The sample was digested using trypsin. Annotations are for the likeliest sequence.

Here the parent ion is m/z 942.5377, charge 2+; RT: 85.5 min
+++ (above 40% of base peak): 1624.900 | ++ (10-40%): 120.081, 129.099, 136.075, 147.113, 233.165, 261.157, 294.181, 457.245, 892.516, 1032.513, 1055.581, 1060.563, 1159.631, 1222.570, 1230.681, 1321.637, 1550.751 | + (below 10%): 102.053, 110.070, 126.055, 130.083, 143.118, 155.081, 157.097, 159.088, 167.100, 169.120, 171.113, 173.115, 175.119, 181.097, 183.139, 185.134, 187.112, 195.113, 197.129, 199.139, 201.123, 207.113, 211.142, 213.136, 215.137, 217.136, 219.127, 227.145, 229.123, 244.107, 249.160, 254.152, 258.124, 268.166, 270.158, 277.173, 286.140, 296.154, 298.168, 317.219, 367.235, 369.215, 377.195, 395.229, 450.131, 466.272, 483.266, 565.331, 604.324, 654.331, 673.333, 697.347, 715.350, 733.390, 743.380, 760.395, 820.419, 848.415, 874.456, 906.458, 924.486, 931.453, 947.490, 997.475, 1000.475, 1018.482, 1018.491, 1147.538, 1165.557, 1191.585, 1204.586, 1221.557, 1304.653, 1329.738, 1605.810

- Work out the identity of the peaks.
  y(1) +K (147.113) | y(2) +F (294.181) | y(3) +Y (457.245) | y(5) +YI (733.390) | y(6) +N[+0.9840] (848.415) | y(7) +V (947.490) | y(8) +L (1060.563) | y(9) +V (1159.631) | y(10) +A (1230.681) | y(11) +V (1329.738) | b(2) +LS (201.123) | imm F (120.081) | imm Y (136.075)

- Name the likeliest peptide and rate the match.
    LSPRTVAVLVN[+0.9840]YIYFK [almost certain, 99%]

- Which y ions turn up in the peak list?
  y1, y2, y3, y5, y6, y7, y8, y9, y10 and y11.

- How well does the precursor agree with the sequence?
  Theoretical m/z = 942.5351, thus error = +2.7 ppm.

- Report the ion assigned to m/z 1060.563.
  Peak m/z 1060.563 -> y(8): the last 8 residues (LVNYIYFK), charge 1+.

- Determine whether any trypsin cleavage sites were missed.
  The count is 1, after R4.